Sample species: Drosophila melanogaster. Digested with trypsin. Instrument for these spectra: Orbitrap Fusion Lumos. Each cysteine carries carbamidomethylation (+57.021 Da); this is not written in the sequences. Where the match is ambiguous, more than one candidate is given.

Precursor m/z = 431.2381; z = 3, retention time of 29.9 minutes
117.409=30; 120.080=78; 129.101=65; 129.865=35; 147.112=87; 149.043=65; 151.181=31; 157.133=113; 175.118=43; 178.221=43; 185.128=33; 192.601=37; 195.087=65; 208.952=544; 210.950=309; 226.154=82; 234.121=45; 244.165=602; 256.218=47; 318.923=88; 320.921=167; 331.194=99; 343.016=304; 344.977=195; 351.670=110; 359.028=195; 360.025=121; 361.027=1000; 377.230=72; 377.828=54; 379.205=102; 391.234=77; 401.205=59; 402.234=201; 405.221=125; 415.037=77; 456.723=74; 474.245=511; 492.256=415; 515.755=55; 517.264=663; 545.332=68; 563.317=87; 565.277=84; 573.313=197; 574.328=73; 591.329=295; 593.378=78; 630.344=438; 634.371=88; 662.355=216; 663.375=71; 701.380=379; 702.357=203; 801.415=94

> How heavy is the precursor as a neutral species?
1290.692 Da, which is the difference m/z − 1.00728 multiplied by 3.

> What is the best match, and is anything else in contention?
1. HGPLSVAIDASPK (high)

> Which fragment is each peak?
129.101 -> y_1-H2O, 147.112 -> y_1, 157.133 -> int. AI-CO, 185.128 -> int. AI, 195.087 -> b_2, 226.154 -> y_2-H2O, 244.165 -> y_2, 331.194 -> y_3, 377.230 -> a_4, 402.234 -> y_4, 405.221 -> b_4, 474.245 -> b_5-H2O, 492.256 -> b_5, 517.264 -> y_5, 591.329 -> b_6, 630.344 -> y_6, 662.355 -> b_7, 701.380 -> y_7

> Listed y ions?
y1, y2, y3, y4, y5, y6 and y7.

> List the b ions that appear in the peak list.
b2, b4, b5, b6 and b7.

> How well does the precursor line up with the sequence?
m/z (calc) = 431.2383; error = -0.6 ppm.